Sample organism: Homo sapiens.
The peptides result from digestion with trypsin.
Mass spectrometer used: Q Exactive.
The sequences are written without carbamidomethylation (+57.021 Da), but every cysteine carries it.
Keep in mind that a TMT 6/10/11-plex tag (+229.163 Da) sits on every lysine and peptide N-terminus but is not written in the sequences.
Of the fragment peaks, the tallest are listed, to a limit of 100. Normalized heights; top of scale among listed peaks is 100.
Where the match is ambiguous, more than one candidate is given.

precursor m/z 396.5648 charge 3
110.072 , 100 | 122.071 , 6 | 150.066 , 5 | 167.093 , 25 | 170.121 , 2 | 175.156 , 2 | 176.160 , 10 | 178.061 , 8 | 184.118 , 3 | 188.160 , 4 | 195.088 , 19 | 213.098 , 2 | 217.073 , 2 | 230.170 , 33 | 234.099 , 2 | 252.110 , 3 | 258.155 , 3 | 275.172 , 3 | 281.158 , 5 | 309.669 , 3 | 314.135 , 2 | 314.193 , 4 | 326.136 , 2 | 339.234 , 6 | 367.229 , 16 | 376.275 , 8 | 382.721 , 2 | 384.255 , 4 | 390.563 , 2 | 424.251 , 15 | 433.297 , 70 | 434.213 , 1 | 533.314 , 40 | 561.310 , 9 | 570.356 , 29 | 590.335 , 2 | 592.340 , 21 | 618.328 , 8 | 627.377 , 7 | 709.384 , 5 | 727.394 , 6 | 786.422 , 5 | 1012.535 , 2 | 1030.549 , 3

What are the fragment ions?
| m/z | ion |
|---|---|
| 376.28 | y1 +K |
| 433.30 | y2 +G |
| 570.36 | y3 +H |
| 627.38 | y4 +G |
| 314.19 | y4^2+ |
| 382.72 | y5^2+ +H |
| 367.23 | b1 +H |
| 184.12 | b1^2+ |
| 424.25 | b2 +G |
| 561.31 | b3 +H |
| 281.16 | b3^2+ |
| 618.33 | b4 +G |
| 309.67 | b4^2+ |
| 339.23 | a1 |
| 533.31 | a3 |
| 590.34 | a4 |
| 390.56 | parent-H2O^3+ |
| 167.09 | int GH-CO |
| 195.09 | int GH |
| 252.11 | int GHG |
| 110.07 | immonium H |
| 230.17 | whole tag |

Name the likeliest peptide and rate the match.
HGHGHGK
Probability: 99%
Could also be: none